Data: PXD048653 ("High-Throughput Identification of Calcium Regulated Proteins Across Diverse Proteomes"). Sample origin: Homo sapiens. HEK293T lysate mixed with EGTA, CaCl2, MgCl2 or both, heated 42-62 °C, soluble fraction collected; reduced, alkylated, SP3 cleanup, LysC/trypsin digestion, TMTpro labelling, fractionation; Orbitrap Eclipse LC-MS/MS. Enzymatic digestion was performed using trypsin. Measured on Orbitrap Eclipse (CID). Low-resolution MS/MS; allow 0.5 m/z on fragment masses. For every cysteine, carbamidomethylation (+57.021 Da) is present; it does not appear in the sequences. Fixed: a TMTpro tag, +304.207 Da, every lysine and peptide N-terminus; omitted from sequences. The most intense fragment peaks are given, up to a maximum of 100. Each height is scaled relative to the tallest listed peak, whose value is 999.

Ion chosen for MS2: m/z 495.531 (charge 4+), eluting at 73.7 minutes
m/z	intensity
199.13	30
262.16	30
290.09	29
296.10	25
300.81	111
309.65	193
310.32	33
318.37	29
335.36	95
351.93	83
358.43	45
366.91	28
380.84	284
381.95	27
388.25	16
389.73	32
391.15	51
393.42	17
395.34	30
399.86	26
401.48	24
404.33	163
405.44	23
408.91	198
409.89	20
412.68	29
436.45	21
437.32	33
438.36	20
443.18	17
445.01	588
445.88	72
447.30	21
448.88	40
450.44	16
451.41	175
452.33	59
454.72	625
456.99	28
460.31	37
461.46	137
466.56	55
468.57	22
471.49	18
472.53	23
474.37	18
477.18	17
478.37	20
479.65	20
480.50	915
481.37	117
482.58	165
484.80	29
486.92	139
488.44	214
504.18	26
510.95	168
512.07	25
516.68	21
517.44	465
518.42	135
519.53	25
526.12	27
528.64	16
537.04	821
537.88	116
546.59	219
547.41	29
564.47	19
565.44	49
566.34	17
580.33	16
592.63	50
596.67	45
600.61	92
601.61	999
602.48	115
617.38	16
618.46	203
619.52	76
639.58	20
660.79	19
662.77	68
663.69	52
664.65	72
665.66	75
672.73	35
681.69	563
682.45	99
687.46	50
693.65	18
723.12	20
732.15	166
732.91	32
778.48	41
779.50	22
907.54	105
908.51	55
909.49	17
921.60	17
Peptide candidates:
- VITCEIAWHNK (99%)
PTMs: only the fixed ones; Elemental formula: C77[13C]14H145N19[15N]4O23S; Monoisotopic mass: 1978.0955 Da; Matched intensity: 65%; Bonds covered: 10 of 10; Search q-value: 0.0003; Protein match: Chromatin assembly factor 1 subunit B (CHAF1B, Q13112); Protein positions: 3-13; Measured neutral mass: 1978.095 Da
Assignments: 351.93: y3++ | 404.33: b1 | 405.44: b1 M+1 | 445.01: y4++ | 451.41: y1 | 452.33: y1 M+1 | 454.72: b5++ or y8+++ | 480.50: y5++ | 488.44: y9+++ | 510.95: b6++ | 517.44: b2 | 518.42: b2 M+1 | 537.04: y6++ | 546.59: b7++ | 565.44: y2 | 566.34: y2 M+1 | 601.61: y7++ | 618.46: b3 | 619.52: b3 M+1 | 681.69: y8++ | 732.15: y9++ | 778.48: b4 | 779.50: b4 M+1 | 907.54: b5 | 908.51: b5 M+1